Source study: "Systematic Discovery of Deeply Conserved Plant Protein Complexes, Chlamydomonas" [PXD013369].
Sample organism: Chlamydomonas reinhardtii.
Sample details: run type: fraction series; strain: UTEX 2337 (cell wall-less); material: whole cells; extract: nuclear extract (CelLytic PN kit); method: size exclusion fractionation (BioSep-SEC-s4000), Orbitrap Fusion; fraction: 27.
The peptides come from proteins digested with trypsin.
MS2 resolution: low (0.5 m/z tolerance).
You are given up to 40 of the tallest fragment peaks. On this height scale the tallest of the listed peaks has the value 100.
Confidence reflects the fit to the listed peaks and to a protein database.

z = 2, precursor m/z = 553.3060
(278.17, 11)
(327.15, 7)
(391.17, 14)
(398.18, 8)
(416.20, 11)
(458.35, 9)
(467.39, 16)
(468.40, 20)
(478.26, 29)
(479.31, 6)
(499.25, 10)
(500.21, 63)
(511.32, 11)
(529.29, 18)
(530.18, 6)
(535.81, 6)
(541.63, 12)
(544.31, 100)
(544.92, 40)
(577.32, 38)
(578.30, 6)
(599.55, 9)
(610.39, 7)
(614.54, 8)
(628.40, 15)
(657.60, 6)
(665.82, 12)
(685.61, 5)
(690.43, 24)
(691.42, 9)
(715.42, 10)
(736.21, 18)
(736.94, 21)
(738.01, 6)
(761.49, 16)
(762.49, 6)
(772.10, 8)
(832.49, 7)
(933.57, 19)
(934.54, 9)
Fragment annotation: 278.17: y2 +CR, 391.17: y3 +L, 478.26: y4 +S, 577.32: y5 +V, 690.43: y6 +I, 761.49: y7 +A, 832.49: y8 +A, 933.57: y9 +T, 467.39: y9++, 416.20: b5, 529.29: b6 +I, 628.40: b7 +V, 715.42: b8 +S, 327.15: b4-H2O, 398.18: b5-H2O, 511.32: b6-H2O, 610.39: b7-H2O, 544.31: parent-H2O++, 479.31: y4 M+1, 530.18: b6 M+1, 578.30: y5 M+1, 691.42: y6 M+1, 762.49: y7 M+1, 934.54: y9 M+1
Candidate: TATAAIVSLCR [near certain, 99%]
Chemical formula: C46H84N14O15S | Theoretical neutral mass: 1104.5961 Da | Precursor error: +1.2 ppm | Matched intensity: 62% | Cleavages seen: 8 of 10 | Source protein: Peptidase M11 gametolysin domain-containing protein (CHLRE_03g144564v5, A8J363) | Organism: Chlamydomonas reinhardtii | Precursor neutral mass: 1104.597 Da | Residues whose order the peaks leave open: T1-A2, C10-R11